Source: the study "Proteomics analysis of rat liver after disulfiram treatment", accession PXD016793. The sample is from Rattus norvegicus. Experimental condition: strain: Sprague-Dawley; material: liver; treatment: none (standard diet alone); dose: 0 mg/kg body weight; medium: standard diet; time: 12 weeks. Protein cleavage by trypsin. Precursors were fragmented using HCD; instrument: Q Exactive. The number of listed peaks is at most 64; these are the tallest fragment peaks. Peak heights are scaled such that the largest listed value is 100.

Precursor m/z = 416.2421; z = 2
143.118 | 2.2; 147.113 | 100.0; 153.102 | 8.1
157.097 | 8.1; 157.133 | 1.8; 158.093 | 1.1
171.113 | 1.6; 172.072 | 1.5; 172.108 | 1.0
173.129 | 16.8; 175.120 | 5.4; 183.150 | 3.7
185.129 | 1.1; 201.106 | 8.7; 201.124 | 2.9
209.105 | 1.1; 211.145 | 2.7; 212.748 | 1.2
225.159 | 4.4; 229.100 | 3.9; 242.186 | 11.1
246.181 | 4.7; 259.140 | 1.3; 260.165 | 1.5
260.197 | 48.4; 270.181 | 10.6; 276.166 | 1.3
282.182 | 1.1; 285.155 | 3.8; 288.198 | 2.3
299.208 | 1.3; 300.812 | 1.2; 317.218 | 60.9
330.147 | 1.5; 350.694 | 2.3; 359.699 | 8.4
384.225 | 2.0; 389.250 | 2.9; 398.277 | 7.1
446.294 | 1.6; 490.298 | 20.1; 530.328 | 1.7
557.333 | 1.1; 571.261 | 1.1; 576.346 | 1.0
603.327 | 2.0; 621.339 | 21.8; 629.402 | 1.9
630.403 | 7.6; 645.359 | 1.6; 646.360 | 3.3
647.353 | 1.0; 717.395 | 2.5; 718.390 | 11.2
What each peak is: y1 +R 175.120; y2 +T 276.166; y3 +I 389.250; y4 +T 490.298; y5 +M 621.339; y6 +P 718.390; y6++ 359.699; b2 +LP 211.145; y1-NH3 158.093; y2-NH3 259.140; y5-H2O 603.327; y6-H2O++ 350.694; a2 183.150
Suggested sequence: LPMTITR (prob. 0.99)
Formula: C36H66N10O10S; Calculated mass: 830.4684 Da; Mass error: +1.5 ppm; Cleavages seen: 6 of 6; Order taken from the database: none